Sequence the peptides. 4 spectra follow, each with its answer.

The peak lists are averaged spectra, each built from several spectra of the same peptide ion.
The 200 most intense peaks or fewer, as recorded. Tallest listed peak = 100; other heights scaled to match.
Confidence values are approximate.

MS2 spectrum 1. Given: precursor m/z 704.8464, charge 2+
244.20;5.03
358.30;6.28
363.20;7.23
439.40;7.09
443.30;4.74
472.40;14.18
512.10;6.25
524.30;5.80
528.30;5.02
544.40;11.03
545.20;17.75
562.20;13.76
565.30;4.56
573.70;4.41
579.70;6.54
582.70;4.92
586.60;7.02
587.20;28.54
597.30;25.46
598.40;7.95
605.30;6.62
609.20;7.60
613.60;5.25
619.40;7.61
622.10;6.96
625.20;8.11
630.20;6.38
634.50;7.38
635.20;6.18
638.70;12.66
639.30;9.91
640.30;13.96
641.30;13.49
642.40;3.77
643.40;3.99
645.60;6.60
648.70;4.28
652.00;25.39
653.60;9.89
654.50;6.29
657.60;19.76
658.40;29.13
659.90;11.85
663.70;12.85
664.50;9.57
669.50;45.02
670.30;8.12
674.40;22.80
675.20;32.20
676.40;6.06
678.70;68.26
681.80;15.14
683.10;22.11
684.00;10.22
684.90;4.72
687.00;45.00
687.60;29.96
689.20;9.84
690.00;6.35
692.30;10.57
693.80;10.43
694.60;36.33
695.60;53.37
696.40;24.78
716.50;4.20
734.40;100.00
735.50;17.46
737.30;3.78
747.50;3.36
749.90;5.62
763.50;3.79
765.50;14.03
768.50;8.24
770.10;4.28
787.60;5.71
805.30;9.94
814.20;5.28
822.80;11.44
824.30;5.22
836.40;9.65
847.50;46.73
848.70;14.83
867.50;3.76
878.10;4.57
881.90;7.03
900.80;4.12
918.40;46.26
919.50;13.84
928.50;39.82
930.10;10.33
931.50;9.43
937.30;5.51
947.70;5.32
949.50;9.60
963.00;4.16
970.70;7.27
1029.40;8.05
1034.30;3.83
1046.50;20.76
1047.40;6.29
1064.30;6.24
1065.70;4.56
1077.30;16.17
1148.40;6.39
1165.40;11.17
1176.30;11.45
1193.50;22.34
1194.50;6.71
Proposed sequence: TNFQAIFDNNPK (0.99)
PTMs: none | Elemental formula: C63H93N17O20
Ions assigned:
244.20: y2
363.20: b3
545.20: b5-NH3
562.20: b5
587.20: y5
597.30: y10²⁺
675.20: b6
695.60: p-H2O²⁺
734.40: y6
735.50: y6+i
805.30: b7-NH3
847.50: y7
918.40: y8
919.50: y8+i
937.30: b8
1029.40: y9-NH3
1034.30: b9-NH3
1046.50: y9
1047.40: y9+i
1148.40: b10-NH3
1165.40: b10
1193.50: y10
1194.50: y10+i

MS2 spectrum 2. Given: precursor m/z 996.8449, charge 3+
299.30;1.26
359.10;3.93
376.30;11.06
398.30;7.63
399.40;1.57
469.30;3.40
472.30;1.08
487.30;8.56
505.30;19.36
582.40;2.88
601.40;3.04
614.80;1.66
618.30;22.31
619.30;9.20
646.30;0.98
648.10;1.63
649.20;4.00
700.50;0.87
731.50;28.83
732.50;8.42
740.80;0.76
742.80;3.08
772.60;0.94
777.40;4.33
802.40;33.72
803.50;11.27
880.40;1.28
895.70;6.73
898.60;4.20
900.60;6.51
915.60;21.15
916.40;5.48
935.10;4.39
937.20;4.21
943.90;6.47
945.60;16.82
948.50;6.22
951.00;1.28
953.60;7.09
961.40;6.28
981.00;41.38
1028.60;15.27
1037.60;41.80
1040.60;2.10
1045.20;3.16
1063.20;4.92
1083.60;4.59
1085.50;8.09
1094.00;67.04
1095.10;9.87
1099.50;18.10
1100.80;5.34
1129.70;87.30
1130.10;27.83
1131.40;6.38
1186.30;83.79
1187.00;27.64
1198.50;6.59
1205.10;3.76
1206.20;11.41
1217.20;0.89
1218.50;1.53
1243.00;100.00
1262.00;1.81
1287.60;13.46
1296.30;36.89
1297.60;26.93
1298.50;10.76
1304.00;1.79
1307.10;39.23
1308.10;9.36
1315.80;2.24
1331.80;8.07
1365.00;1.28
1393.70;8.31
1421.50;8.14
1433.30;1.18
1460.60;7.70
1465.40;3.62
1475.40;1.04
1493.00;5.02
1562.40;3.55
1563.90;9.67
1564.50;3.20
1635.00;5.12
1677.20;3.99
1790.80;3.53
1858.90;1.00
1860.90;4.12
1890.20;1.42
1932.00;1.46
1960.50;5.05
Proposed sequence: VGVAAPPYNDVDVYTNDVALIAIIENDK (0.99)
PTMs: none | Elemental formula: C134H210N32O45
Ions assigned:
359.10: y3-NH3
376.30: y3
398.30: b5
399.40: b5+i
487.30: y4-H2O
505.30: y4
601.40: y5-NH3
618.30: y5
619.30: y5+i
731.50: y6
732.50: y6+i
802.40: y7
803.50: y7+i
898.60: y8-NH3
915.60: y8
916.40: y8+i
945.60: b18²⁺
953.60: y17²⁺
981.00: b19²⁺
1028.60: y9
1037.60: b20²⁺
1083.60: b11
1085.50: b21-H2O²⁺ or b21-NH3²⁺
1094.00: b21²⁺
1099.50: y10
1129.70: b22²⁺
1186.30: b23²⁺
1198.50: b12
1243.00: b24²⁺
1287.60: y23-NH3²⁺ or y23-H2O²⁺
1296.30: y23²⁺
1297.60: b13
1298.50: b13+i
1307.10: b25²⁺
1331.80: y24²⁺
1421.50: b27²⁺
1460.60: b14
1790.80: b17

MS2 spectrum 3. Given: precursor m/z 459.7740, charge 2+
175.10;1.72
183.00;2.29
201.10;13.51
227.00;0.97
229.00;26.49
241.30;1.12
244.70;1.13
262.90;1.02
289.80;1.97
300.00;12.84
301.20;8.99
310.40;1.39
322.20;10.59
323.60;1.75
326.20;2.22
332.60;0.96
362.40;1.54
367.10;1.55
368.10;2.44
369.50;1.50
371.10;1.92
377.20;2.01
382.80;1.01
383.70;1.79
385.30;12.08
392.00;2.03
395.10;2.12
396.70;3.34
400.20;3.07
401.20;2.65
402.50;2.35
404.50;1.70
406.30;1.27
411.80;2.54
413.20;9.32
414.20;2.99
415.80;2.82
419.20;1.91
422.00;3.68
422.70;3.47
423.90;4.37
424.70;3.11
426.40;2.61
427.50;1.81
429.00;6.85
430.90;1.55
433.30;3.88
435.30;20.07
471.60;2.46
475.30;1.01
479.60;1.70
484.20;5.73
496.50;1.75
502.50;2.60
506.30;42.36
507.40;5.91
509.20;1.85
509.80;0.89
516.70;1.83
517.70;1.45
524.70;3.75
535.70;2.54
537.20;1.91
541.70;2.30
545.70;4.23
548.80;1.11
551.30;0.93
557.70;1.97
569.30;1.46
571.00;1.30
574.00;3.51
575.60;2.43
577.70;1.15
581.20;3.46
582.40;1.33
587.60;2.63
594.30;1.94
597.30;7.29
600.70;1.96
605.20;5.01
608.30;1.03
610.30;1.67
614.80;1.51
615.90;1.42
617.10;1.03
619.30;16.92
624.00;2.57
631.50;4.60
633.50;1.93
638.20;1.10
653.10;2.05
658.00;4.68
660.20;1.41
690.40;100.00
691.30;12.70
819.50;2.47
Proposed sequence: VEALAIFR (0.99)
PTMs: none | Elemental formula: C43H71N11O11
Ions assigned:
201.10: a2
229.00: b2
300.00: b3
322.20: y2
395.10: b4-H2O
413.20: b4
414.20: b4+i
435.30: y3
484.20: b5
506.30: y4
507.40: y4+i
597.30: b6
619.30: y5
690.40: y6
691.30: y6+i
819.50: y7

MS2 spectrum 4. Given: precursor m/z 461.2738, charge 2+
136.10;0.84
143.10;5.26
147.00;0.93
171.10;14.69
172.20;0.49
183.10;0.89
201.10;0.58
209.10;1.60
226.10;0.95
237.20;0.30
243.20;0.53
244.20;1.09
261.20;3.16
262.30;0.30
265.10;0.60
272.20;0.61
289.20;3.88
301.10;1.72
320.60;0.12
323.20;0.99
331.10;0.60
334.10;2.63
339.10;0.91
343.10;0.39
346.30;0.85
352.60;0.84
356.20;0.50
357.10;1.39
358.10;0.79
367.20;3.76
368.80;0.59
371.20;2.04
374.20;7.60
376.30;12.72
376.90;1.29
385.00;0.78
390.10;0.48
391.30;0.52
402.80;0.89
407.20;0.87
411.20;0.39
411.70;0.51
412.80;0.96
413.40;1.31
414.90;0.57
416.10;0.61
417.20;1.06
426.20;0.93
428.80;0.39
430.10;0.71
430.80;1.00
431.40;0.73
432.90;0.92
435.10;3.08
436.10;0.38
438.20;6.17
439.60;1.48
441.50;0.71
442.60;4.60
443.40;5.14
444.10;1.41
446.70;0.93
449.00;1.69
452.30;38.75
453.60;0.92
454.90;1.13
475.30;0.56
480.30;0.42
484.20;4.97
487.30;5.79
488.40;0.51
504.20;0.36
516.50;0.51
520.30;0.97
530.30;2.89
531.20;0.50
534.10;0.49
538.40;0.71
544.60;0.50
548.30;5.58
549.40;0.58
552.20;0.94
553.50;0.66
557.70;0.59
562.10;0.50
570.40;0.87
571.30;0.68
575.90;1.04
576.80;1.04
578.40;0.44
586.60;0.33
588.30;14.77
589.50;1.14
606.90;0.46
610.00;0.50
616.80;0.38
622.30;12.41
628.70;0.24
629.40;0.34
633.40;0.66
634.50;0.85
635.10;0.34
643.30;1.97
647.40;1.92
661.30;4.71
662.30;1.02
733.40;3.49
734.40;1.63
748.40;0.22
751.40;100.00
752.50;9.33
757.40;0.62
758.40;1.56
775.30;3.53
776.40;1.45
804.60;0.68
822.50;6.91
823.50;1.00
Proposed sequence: VAYTLLNK (0.99)
PTMs: none | Elemental formula: C43H72N10O12
Ions assigned:
143.10: a2
171.10: b2
261.20: y2
334.10: b3
367.20: y6-H2O²⁺
374.20: y3
376.30: y6²⁺
435.10: b4
436.10: b4+i
452.30: p-H2O²⁺
487.30: y4
488.40: y4+i
530.30: b5-H2O
531.20: b5-H2O+i
548.30: b5
549.40: b5+i
588.30: y5
661.30: b6
662.30: b6+i
733.40: y6-H2O
734.40: y6-H2O+i
751.40: y6
752.50: y6+i
775.30: b7
776.40: b7+i
822.50: y7
823.50: y7+i

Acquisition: The specimen is from Schizosaccharomyces pombe. Fragmentation = CID. Fragment tolerance: 0.5 m/z.